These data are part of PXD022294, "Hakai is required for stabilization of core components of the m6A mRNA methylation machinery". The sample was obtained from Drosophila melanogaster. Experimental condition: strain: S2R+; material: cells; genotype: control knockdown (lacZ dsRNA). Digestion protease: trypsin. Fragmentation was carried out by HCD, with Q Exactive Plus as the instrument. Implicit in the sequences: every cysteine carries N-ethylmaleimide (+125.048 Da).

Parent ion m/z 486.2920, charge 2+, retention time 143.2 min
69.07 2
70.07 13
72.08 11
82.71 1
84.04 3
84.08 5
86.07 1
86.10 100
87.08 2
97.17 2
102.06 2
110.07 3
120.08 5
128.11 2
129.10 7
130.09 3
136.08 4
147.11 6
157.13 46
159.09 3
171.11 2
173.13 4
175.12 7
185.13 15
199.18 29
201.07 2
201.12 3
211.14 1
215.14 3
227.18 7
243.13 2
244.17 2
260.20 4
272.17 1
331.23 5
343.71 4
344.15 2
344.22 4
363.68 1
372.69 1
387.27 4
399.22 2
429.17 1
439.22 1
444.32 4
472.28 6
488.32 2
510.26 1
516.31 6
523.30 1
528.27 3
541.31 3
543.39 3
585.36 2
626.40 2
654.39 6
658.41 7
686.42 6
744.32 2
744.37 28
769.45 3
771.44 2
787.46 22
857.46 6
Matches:
#1 ALEDVLALK (0.99)
Chemical formula: C44H78N10O14 | Intensity explained: 58% | Cleavages seen: 7 of 8 | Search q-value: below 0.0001 | Species: Drosophila melanogaster | Measured neutral mass: 970.569 Da | Order not shown by the fragments: A1-L2
Labelled peaks:
72.08,imm(V)
84.04,imm(E-H2O)
84.08,imm(K-NH3)
86.10,imm(L/I)
102.06,imm(E)
129.10,y1-H2O
130.09,y1-NH3
147.11,y1
157.13,a2
185.13,b2
215.14,int LE-CO
243.13,int LE
260.20,y2
331.23,y3
344.15,int EDV
399.22,int DVLA
444.32,y4
510.26,b5-H2O
528.27,b5
543.39,y5
658.41,y6
769.45,y7-H2O
787.46,y7
Looks chimeric with: RVPTSLIPTTLVR [z=3] - y1 175.12, y3 387.27, y4 488.32, b5 541.31, b6 654.39, y6 686.42